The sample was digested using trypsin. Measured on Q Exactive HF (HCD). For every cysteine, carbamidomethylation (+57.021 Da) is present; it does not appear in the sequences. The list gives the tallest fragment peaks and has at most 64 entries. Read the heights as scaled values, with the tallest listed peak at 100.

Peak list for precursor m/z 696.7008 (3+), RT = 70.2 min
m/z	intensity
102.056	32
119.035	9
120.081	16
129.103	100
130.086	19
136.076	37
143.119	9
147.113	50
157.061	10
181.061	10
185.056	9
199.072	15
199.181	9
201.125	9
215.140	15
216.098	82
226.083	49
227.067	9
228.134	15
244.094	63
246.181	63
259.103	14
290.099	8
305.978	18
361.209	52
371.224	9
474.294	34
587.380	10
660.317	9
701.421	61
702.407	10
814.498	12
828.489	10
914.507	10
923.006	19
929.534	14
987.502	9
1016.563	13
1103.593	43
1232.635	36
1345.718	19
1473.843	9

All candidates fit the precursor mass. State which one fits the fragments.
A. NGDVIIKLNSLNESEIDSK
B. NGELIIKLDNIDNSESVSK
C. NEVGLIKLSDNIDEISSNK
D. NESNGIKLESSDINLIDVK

D, that is, NESNGIKLESSDINLIDVK.

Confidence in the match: 0.99
Marked peaks: 147.113 (y1) | 246.181 (y2) | 361.209 (y3) | 474.294 (y4) | 587.380 (y5) | 701.421 (y6) | 814.498 (y7) | 929.534 (y8) | 1016.563 (y9) | 1103.593 (y10) | 1232.635 (y11) | 1345.718 (y12) | 1473.843 (y13) | 923.006 (y17^2) | 244.094 (b2) | 129.103 (y1-H2O) | 130.086 (y1-NH3) | 226.083 (b2-H2O) | 227.067 (b2-NH3) | 216.098 (a2) | 228.134 (int(IN)) | 259.103 (int(SNG)) | 290.099 (int(SSD)) | 102.056 (E immonium)